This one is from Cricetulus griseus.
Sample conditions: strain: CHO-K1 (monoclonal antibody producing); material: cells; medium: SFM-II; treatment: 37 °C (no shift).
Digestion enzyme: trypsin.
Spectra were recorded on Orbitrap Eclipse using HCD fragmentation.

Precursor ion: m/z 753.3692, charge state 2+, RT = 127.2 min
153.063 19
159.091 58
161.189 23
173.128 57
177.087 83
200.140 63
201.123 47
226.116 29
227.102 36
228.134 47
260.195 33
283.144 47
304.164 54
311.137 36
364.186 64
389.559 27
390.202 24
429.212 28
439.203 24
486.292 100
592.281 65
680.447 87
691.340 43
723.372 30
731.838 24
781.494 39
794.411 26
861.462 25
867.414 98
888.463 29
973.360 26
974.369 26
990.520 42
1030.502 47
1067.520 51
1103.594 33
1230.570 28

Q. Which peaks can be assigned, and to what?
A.
- a2, 173.128
- y2, 177.087
- b2, 201.123
- b3, 364.186
- internal PPSF, 429.212
- internal PPSFYV, 691.340
- b9, 1067.520
- b10, 1230.570

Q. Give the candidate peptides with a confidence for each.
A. SIYFQPPSFYVSA (confidence 0.99)

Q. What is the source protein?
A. Apoptosis-inducing factor 1, mitochondrial (H671_xg19977, A0A061HZ30), residues 222 to 234; it is shared, with other genes numbering 1.